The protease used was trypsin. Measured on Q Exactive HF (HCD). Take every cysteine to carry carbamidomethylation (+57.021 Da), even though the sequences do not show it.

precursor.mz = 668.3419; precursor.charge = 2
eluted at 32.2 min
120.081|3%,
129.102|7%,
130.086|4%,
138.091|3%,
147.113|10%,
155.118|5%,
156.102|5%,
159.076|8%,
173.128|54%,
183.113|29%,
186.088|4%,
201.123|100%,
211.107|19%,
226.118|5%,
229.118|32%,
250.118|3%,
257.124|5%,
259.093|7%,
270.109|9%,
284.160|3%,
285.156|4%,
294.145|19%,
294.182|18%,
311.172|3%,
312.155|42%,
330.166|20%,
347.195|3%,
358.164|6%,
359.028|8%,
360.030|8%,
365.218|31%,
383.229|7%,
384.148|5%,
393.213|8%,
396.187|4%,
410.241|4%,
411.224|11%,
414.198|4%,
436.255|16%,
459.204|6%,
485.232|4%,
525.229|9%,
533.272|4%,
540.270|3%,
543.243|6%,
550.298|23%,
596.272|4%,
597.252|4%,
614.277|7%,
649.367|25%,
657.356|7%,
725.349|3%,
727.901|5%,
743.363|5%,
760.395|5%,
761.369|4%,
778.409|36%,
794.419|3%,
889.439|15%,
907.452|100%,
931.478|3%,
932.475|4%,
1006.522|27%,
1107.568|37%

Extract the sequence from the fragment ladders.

The precursor ion at m/z 668.3419 carries charge 2+, so its neutral mass is 1334.669 Da.

Start at 19.018 (water plus a proton) and follow the y series from the C-terminus:
y1 147.113: +128.095 = K
y2 294.182: +147.069 = F
y3 365.218: +71.036 = A
y4 436.255: +71.037 = A
y5 550.298: +114.043 = N
y6 649.367: +99.069 = V
y7 778.409: +129.042 = E
y8 907.452: +129.043 = E
y9 1006.522: +99.070 = V
y10 1107.568: +101.046 = T
Gap between the last y ion and the whole peptide (MH+): 228.11 = a gap, perhaps D + L/I, or E + V, or M + P

Reading the b ions from the N-terminus, with a proton (1.007) as the start:
b2 229.118: +228.111 = a gap, perhaps D + L/I, or E + V, or M + P
b3 330.166: +101.048 = T

So far the sequence reads [228.111 Da]TVEEVNAAFK, with masses in place of the unread parts.

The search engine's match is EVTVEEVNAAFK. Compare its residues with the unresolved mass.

228.111 Da is EV, whose residues add up to 228.111.
The whole peptide comes to 1334.672 Da, against 1334.669 measured.

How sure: confident, 99%
Peak labels:
201.123 → a2
907.452 → y8
312.155 → b3-H2O
1107.568 → y10
778.409 → y7
229.118 → b2
365.218 → y3
1006.522 → y9
649.367 → y6
550.298 → y5
330.166 → b3
211.107 → b2-H2O
294.182 → y2
436.255 → y4
889.439 → y8-H2O
411.224 → b4-H2O
147.113 → y1
259.093 → internal EE
129.102 → y1-H2O
358.164 → internal VEE
257.124 → internal NAA
760.395 → y7-H2O
130.086 → y1-NH3
186.088 → internal NA
533.272 → y5-NH3
285.156 → internal VNA
414.198 → internal EVNA
540.270 → b5-H2O
120.081 → immonium F